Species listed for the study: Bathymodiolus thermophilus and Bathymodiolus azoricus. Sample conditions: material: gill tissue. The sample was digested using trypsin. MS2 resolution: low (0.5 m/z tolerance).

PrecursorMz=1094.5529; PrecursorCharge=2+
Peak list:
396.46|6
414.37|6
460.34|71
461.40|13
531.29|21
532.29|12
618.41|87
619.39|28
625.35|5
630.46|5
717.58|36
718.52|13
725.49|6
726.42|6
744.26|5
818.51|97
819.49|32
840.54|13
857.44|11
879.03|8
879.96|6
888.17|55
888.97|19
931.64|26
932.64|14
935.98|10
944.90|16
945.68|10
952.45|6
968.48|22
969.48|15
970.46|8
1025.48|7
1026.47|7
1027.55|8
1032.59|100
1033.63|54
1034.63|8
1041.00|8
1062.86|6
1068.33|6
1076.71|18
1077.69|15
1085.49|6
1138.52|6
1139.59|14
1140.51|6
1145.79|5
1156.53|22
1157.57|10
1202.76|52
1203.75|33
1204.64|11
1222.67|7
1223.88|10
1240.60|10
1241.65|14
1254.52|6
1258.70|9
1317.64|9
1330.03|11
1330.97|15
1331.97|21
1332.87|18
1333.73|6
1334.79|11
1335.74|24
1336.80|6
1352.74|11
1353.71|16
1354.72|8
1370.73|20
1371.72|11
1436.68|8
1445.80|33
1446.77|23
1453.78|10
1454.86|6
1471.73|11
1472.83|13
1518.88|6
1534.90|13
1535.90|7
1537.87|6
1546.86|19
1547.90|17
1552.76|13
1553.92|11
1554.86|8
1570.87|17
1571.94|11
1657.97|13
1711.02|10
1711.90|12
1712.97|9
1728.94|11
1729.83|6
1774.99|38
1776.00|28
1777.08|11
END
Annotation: 460.34 is y4, 531.29 is y5 +A, 618.41 is y6 +S, 717.58 is y7 +V, 818.51 is y8 +T, 931.64 is y9 +L, 1032.59 is y10 +T, 1145.79 is y11 +I, 1202.76 is y12 +G, 1445.80 is y14 +NE, 1546.86 is y15 +T, 1774.99 is y17 +PM, 888.17 is y17^2, 414.37 is b4, 857.44 is b8, 1156.53 is b11 +EGI, 1370.73 is b13 +TL, 1471.73 is b14 +T, 1570.87 is b15 +V, 1657.97 is b16 +S, 1728.94 is b17 +A, 625.35 is b6-NH3, 725.49 is b7-H2O, 726.42 is b7-NH3, 840.54 is b8-NH3, 968.48 is b9-H2O, 1025.48 is b10-H2O, 1026.47 is b10-NH3, 1138.52 is b11-H2O, 1139.59 is b11-NH3, 1240.60 is b12-NH3, 1352.74 is b13-H2O, 1353.71 is b13-NH3, 1453.78 is b14-H2O, 1552.76 is b15-H2O, 1711.90 is b17-NH3, 461.40 is y4 isotope, 619.39 is y6 isotope, 718.52 is y7 isotope, 819.49 is y8 isotope, 932.64 is y9 isotope, 1033.63 is y10 isotope, 1140.51 is b11-NH3 isotope, 1157.57 is b11 isotope, 1203.75 is y12 isotope, 1354.72 is b13-NH3 isotope, 1371.72 is b13 isotope, 1446.77 is y14 isotope, 1547.90 is y15 isotope, 1553.92 is b15-H2O isotope, 1571.94 is b15 isotope, 1712.97 is b17-NH3 isotope, 1729.83 is b17 isotope, 1776.00 is y17 isotope
Interpretation: EGINPMTNEGITLTVSAPSTR
Confidence: 99%
Formula: C91H154N26O34S
Precursor mass error: +3.2 ppm
Backbone bonds with an ion: 13 of 20
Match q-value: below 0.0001
Observed mass: 2187.091 Da
Residues whose order the peaks leave open: E1-N4, P5-M6, P18-R21